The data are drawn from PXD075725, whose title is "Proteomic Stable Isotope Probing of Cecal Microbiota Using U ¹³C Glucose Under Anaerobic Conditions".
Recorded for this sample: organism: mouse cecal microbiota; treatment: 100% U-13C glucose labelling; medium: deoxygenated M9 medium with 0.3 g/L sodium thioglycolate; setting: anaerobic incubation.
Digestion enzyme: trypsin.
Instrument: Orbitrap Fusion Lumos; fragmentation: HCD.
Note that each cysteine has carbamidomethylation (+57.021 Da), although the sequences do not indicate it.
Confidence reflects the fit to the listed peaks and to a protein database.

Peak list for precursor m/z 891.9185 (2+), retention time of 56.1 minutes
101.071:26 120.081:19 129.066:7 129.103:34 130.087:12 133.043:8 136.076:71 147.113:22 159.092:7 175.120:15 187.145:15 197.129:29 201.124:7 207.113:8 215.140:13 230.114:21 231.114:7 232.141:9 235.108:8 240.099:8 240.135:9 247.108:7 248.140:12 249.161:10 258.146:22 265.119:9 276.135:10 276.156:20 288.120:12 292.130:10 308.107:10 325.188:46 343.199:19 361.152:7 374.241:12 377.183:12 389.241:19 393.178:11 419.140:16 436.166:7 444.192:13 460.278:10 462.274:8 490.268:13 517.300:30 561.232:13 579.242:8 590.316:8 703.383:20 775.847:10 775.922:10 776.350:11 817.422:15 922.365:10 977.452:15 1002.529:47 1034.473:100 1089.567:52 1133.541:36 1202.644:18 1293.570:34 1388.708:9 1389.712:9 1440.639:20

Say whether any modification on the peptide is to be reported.
Nope.

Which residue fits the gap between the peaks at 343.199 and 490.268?
The residue mass of phenylalanine (F) is 147.068, which matches the gap of 147.069.

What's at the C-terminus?
Lysine (K).

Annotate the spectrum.
- 147.113: y1 +K
- 276.156: y2 +E
- 389.241: y3 +I
- 460.278: y4 +A
- 517.300: y5 +G
- 703.383: y6 +W
- 817.422: y7 +N
- 977.452: y8 +C
- 1034.473: y9 +G
- 1133.541: y10 +V
- 1293.570: y11 +C
- 1440.639: y12 +F
- 215.140: b2 +LT
- 343.199: b3 +Q
- 490.268: b4 +F
- 129.103: y1-H2O
- 130.087: y1-NH3
- 258.146: y2-H2O
- 775.847: y13-H2O++
- 197.129: b2-H2O
- 325.188: b3-H2O
- 187.145: a2
- 462.274: a4
- 129.066: internal GA
- 230.114: internal TQ
- 248.140: internal QF-CO
- 276.135: internal QF
- 308.107: internal FC
- 377.183: internal TQF
- 436.166: internal QFC
- 101.071: immonium Q
- 120.081: immonium F
- 133.043: immonium C(cam)
- 159.092: immonium W
- 776.350: y13-H2O++ isotope

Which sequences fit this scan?
LTQFCVGCNWGAIEK
Certainty: secure
Also possible: none in contention

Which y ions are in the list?
y1, y2, y3, y4, y5, y6, y7, y8, y9, y10, y11 and y12.